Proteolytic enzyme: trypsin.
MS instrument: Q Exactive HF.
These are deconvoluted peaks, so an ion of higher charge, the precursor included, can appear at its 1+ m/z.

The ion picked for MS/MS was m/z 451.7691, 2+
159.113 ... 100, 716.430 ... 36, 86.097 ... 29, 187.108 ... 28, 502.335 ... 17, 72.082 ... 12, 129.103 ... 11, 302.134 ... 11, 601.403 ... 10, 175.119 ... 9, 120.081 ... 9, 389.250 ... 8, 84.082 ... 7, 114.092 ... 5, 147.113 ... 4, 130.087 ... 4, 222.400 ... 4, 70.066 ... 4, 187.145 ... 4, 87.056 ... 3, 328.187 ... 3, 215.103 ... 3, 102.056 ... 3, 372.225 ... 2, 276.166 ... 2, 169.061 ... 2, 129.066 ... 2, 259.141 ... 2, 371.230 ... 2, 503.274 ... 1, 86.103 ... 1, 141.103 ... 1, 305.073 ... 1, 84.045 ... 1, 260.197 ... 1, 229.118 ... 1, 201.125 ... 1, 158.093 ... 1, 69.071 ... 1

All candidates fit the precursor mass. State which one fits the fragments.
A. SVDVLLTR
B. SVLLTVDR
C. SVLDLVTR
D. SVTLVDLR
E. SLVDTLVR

Answer A: SVDVLLTR.

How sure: confident
Annotation:
159.11: a2
716.43: y6
86.10: imm(L/I)
187.11: b2
502.34: y4
72.08: imm(V)
302.13: b3
601.40: y5
175.12: y1
389.25: y3
328.19: int. DVL
215.10: int. VD
372.23: y3-17
276.17: y2
259.14: y2-17
158.09: y1-17